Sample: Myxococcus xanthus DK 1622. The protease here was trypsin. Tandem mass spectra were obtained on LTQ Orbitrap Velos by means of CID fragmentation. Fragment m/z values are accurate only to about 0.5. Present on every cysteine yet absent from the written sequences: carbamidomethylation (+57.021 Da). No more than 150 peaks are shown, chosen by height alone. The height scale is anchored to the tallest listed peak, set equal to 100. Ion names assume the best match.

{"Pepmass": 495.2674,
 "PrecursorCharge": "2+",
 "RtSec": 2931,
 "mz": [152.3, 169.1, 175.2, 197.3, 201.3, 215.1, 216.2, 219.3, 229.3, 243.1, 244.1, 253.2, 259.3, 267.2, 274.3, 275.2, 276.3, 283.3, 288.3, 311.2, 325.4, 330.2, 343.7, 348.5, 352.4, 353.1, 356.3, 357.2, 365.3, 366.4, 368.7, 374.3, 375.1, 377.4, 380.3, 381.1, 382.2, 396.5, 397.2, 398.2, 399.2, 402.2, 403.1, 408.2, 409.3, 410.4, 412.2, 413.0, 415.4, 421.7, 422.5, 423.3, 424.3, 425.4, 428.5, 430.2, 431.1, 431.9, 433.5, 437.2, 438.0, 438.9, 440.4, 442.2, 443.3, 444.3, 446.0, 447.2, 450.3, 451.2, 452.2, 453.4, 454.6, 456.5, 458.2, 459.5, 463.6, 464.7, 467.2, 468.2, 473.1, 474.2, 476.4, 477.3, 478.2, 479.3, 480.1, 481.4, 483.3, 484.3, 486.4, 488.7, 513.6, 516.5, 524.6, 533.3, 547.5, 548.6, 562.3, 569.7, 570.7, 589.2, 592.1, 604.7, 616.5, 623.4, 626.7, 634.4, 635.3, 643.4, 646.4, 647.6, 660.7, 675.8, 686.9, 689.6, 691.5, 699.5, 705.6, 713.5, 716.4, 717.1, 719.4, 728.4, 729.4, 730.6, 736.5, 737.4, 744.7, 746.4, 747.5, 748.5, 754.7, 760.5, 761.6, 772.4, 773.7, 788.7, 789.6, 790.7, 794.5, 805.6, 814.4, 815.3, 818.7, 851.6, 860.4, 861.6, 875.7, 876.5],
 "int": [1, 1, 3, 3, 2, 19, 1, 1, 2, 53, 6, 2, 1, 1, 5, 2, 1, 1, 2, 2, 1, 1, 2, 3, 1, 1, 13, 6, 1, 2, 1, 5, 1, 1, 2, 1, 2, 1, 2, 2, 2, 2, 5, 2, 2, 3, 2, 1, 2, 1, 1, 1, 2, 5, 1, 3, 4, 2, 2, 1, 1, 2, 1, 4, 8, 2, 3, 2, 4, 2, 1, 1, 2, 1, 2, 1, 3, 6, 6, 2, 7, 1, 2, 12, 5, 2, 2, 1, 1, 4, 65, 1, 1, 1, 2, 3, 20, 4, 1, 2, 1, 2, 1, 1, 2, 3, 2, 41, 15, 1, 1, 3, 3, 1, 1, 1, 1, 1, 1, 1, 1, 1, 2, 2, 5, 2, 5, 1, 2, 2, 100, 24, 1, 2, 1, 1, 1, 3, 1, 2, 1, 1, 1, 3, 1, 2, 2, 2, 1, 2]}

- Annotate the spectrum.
  175.2 [y1], 547.5 [y5], 634.4 [y6], 747.5 [y7], 876.5 [y8], 243.1 [b2], 356.3 [b3], 443.3 [b4], 729.4 [y7-H2O], 425.4 [b4-H2O], 215.1 [a2], 486.4 [precursor-H2O²⁺], 444.3 [b4 13C], 548.6 [y5 13C], 635.3 [y6 13C], 748.5 [y7 13C]

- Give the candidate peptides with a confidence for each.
  - LELSGSEVR [99%]

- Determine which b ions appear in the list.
  b2, b3 and b4.

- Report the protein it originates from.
  Uncharacterized protein (MXAN_5571, Q1D0W3), residues 56 to 64.

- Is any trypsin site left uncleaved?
  No, none.